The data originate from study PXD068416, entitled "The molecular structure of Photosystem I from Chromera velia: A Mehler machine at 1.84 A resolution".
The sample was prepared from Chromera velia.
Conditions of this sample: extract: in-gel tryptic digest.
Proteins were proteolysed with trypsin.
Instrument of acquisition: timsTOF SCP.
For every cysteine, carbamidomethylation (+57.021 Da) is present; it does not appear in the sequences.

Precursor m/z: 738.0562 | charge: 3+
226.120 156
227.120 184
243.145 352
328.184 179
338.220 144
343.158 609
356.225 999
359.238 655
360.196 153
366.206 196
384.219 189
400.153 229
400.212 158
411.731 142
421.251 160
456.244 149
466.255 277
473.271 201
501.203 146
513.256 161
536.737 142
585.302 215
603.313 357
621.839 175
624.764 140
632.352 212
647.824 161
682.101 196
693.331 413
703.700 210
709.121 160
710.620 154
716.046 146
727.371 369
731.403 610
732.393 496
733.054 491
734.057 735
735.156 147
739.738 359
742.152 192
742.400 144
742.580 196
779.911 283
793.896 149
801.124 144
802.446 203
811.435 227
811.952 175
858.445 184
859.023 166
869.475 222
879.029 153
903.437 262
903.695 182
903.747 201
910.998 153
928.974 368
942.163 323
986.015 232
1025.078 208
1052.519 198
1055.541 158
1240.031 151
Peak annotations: none made
Peptide matches: none found
Measured neutral mass: 2211.147 Da